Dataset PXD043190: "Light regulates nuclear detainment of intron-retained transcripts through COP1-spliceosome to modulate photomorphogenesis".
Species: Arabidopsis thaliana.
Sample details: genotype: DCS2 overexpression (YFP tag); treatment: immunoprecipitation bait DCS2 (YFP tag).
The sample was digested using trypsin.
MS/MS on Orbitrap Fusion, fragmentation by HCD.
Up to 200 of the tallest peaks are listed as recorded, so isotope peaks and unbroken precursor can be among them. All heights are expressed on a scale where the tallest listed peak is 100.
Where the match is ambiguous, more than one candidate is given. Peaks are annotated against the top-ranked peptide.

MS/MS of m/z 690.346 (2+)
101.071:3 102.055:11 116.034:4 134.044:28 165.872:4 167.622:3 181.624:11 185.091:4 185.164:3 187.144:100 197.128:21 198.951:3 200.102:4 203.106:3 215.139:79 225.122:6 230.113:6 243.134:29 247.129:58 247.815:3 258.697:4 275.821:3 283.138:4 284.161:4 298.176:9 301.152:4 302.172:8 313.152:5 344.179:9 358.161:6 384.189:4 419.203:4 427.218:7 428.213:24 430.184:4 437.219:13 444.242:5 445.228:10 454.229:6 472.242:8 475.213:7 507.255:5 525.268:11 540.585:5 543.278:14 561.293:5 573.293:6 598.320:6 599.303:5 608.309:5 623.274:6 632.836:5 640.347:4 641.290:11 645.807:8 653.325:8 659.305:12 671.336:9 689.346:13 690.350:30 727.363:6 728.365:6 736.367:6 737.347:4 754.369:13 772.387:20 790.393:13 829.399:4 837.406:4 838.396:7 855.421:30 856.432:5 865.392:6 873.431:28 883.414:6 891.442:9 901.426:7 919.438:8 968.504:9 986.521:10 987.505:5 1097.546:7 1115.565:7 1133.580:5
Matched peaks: 134.044: y1 +D, 247.129: y2 +I, 215.139: b2 +TL, 302.172: b3 +S, 561.293: b6 +STA, 790.393: b8 +QT, 891.442: b9 +T, 1133.580: b11 +IE, 116.034: y1-H2O, 358.161: y3-H2O, 197.128: b2-H2O, 284.161: b3-H2O, 472.242: b5-H2O, 543.278: b6-H2O, 671.336: b7-H2O, 772.387: b8-H2O, 873.431: b9-H2O, 986.521: b10-H2O, 987.505: b10-NH3, 1115.565: b11-H2O, 187.144: a2, 690.350: prec^2, 200.102: AQ internal, 225.122: IE-H2O internal, 230.113: QT internal, 243.134: IE internal, 283.138: TAQ-H2O internal, 301.152: TAQ internal, 344.179: TIE internal, 445.228: TTIE internal, 101.071: Imm-Q, 102.055: Imm-E
Proposed sequence: TLSSTAQTTIEID 99%
PTMs: none | Formula: C57H98N14O25 | Share of listed intensity explained: 60% | Bond coverage: 7 of 12 | Neutral mass: 1378.677 Da | Peptide ends: one end was not made by the enzyme | Stretches of unproven order: T1-L2, S4-A6, Q7-T8, I10-E11